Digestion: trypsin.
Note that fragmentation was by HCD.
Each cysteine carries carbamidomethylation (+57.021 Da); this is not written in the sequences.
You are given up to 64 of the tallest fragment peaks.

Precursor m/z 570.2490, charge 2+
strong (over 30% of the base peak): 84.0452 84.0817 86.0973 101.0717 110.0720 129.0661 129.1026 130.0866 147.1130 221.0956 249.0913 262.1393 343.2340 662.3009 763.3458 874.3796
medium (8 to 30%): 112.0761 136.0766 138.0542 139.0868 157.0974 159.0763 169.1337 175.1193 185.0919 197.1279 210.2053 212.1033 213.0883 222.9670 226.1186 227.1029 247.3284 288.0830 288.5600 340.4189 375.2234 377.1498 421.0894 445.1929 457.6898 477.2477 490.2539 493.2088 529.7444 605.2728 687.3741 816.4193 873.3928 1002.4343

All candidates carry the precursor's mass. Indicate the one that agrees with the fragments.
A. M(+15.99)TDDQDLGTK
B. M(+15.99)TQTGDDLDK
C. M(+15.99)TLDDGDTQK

B, that is, M(+15.99)TQTGDDLDK.

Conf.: secure, 99%
Peak labels: y1 (147.11); y2 (262.14); y3 (375.22); y4 (490.25); y5 (605.27); y6 (662.30); y7 (763.35); b2 (249.09); b3 (377.15); y1-H2O (129.10); y1-NH3 (130.09); y8-H2O (873.39); y8-NH3 (874.38); b2-CH4SO (185.09); a2 (221.10); internal GDD (288.08); Imm-Q-NH3 (84.05); Imm-K-NH3 (84.08); Imm-L/I (86.10); Imm-Q (101.07)